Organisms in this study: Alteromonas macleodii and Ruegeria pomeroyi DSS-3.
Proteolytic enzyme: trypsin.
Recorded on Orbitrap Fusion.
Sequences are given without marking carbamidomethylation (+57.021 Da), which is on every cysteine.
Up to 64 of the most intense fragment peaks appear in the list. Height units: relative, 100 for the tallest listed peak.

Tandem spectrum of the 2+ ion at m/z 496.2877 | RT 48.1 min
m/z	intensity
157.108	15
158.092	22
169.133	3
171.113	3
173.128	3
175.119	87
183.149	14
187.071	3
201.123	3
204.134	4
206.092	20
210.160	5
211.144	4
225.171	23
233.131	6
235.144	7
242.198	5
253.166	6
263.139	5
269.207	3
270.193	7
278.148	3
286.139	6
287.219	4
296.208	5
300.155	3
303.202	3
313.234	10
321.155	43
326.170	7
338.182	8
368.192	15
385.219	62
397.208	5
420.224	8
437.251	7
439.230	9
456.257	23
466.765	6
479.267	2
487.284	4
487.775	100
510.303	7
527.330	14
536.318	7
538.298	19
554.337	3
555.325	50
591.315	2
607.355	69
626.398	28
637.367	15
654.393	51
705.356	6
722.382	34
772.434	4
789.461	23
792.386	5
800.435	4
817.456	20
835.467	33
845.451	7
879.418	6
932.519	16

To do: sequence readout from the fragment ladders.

The precursor sits at m/z 496.2877 with charge 2+, so the neutral mass is 990.561 Da.

y-ion ladder, read starting at the C-terminus, from H2O plus a proton (19.018):
y1 175.119: +156.101 = R
y2 338.182: +163.063 = Y
y3 437.251: +99.069 = V
y4 536.318: +99.067 = V
y5 607.355: +71.037 = A
y6 722.382: +115.027 = D
y7 835.467: +113.085 = L/I
From the end of the y ladder to the whole peptide (MH+): 156.10 = R

b ladder, starting at 1.007 for a proton, read from the N-terminus:
b2 270.193: +269.186 = possibly L/I + R (order not shown)
b3 385.219: +115.026 = D
b4 456.257: +71.038 = A
b5 555.325: +99.068 = V
b6 654.393: +99.068 = V
b7 817.456: +163.063 = Y
Remainder from the last b ion to MH+ minus water: 156.10 = R

matched_peptide = RLDAVVYR; calculated_mass = 990.561 Da. The masses do not tell L from I, so that choice is not read from the ladders.

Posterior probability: 99%
Annotated peaks: 157.108: y1-H2O+; 158.092: y1-NH3+; 171.113: AV internal; 175.119: y1+; 187.071: DA internal; 235.144: VY-CO internal; 242.198: a2+; 253.166: b2-NH3+; 263.139: VY internal; 270.193: b2+; 286.139: DAV internal; 300.155: LDA internal; 321.155: y2-NH3+; 338.182: y2+; 368.192: b3-NH3+; 385.219: b3+; 420.224: y3-NH3+; 437.251: y3+; 439.230: b4-NH3+; 456.257: b4+; 487.284: prec-H2O++; 487.775: prec-NH3++; 527.330: a5+; 536.318: y4+; 538.298: b5-NH3+; 555.325: b5+; 607.355: y5+; 626.398: a6+; 637.367: b6-NH3+; 654.393: b6+; 705.356: y6-NH3+; 722.382: y6+; 789.461: a7+; 800.435: b7-NH3+; 817.456: b7+; 835.467: y7+